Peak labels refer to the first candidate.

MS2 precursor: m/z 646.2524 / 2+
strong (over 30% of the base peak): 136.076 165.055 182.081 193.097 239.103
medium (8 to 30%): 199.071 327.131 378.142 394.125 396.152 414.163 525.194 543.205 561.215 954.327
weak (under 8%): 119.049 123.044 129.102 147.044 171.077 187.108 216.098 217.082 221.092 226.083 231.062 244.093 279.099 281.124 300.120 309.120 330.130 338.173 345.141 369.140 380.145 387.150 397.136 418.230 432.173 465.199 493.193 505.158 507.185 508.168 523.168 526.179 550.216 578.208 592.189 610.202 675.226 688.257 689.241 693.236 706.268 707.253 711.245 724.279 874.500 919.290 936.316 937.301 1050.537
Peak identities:
- 182.08: y1 +Y
- 239.10: y2 +G
- 338.17: y3 +V
- 244.09: b2 +EN
- 345.14: b3 +T
- 432.17: b4 +S
- 561.22: b5 +E
- 724.28: b6 +Y
- 954.33: b8 +DD
- 221.09: y2-H2O
- 550.22: y5-H2O
- 226.08: b2-H2O
- 327.13: b3-H2O
- 414.16: b4-H2O
- 543.21: b5-H2O
- 706.27: b6-H2O
- 707.25: b6-NH3
- 936.32: b8-H2O
- 937.30: b8-NH3
- 216.10: a2
- 199.07: internal SE-H2O
- 217.08: internal SE
- 231.06: internal DD
- 279.10: internal YD
- 330.13: internal DDV
- 380.15: internal SEY
- 387.15: internal DDVG
- 394.13: internal YDD
- 493.19: internal YDDV
- 523.17: internal EYDD
- 136.08: imm Y
Ranked matches: {"ENTSEYDDVGY": "near certain"}
PTMs: none | Chemical formula: C54H74N12O25 | Monoisotopic mass: 1290.4888 Da | Precursor error: +1.1 ppm | Intensity explained: 64% | Backbone bonds with an ion: 8 of 10 | Measured neutral mass: 1290.490 Da

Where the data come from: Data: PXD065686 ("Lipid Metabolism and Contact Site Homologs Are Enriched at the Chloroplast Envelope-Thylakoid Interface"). Sample origin: Lathyrus oleraceus. Sample details: material: chloroplast membrane fraction; extract: sucrose gradient membrane fraction, in-gel tryptic digest. Protein cleavage by trypsin. The instrument was Orbitrap Eclipse.